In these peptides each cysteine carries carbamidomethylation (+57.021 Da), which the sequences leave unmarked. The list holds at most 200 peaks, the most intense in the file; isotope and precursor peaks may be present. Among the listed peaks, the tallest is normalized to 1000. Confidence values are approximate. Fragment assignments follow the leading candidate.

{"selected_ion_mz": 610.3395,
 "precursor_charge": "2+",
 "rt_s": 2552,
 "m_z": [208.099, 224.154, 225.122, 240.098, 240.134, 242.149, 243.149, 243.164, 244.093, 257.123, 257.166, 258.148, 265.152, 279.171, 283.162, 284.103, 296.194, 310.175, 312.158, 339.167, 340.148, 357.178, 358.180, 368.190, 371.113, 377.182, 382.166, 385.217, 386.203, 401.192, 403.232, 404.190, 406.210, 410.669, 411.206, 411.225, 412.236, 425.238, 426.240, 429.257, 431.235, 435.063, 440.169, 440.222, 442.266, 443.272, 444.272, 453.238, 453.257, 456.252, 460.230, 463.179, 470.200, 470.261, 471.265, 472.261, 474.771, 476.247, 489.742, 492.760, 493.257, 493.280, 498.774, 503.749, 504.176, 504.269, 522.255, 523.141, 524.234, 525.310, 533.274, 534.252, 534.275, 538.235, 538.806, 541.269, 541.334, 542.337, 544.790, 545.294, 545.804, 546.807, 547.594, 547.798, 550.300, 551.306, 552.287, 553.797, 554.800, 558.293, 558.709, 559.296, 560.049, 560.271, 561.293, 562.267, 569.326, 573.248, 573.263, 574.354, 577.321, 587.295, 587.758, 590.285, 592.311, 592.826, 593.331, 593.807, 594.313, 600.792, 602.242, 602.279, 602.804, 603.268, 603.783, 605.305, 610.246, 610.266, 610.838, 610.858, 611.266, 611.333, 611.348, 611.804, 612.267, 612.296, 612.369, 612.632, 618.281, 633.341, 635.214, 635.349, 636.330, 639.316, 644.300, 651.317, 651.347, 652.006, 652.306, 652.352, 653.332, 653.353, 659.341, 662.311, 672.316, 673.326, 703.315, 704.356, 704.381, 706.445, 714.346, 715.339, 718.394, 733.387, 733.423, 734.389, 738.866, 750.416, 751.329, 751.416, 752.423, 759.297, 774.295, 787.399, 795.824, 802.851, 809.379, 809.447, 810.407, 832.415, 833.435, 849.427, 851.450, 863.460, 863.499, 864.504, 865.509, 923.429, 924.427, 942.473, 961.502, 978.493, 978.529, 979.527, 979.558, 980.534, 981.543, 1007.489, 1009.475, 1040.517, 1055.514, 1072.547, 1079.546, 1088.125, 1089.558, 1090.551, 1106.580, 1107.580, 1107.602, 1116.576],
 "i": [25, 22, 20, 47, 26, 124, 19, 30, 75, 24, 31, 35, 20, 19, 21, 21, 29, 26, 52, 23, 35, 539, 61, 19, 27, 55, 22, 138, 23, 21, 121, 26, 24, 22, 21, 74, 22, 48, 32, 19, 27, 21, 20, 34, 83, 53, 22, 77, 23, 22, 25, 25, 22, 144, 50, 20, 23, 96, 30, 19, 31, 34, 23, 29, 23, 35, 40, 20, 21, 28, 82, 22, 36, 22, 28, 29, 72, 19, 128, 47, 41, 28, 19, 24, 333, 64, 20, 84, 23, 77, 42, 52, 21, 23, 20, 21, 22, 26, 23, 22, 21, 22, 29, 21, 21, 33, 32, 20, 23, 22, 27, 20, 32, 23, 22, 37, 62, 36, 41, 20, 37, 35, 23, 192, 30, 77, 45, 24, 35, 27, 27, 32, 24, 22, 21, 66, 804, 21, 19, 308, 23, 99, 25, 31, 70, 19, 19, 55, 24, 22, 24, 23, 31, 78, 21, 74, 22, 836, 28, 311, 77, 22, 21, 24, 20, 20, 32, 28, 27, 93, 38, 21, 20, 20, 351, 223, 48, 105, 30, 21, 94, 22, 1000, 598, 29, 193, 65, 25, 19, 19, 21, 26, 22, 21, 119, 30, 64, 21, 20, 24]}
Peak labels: y3 +QQK 403.232 | y4 +F 550.300 | y5 +T 651.347 | y6 +V 750.416 | y7 +I 863.499 | y8 +D 978.529 | y9 +Q 1106.580 | y9++ 553.797 | b2 +LQ 242.149 | b3 +D 357.178 | b4 +I 470.261 | b5 +V 569.326 | y2-NH3 258.148 | y3-H2O 385.217 | y3-NH3 386.203 | y4-NH3 533.274 | y5-H2O 633.341 | y6-NH3 733.387 | y8-NH3 961.502 | y9-NH3 1089.558 | y9-H2O++ 544.790 | b2-NH3 225.122 | b3-H2O 339.167 | b3-NH3 340.148 | b4-NH3 453.238 | a4 442.266 | a5 541.334 | QD internal 244.093 | QQ internal 257.123 | TFQ internal 377.182 | b3 isotope 358.180 | a4 isotope 443.272 | a4 2nd isotope 444.272 | b4 isotope 471.265 | y4-NH3 isotope 534.275 | a5 isotope 542.337 | y9-H2O++ isotope 545.294 | y4 isotope 551.306 | y5 isotope 652.352 | y5 2nd isotope 653.353 | y6-NH3 isotope 734.389 | y6 isotope 751.416 | y6 2nd isotope 752.423 | y7 isotope 864.504 | y7 2nd isotope 865.509 | y8 isotope 979.527 | y8 2nd isotope 980.534 | y8 3rd isotope 981.543 | y9 isotope 1107.580
Candidate peptides:
- LQDIVTFQQK	very high, 99%
Formula: C55H90N14O17 | Calculated mass: 1218.6608 Da | Bonds covered: 7 of 9 | Observed mass: 1218.664 Da

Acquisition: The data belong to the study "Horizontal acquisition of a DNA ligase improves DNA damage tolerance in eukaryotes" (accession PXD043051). This sample is of Adineta vaga origin. Recorded for this sample: material: whole animal soluble protein extract. For digestion, trypsin was used. Data acquired on timsTOF Pro.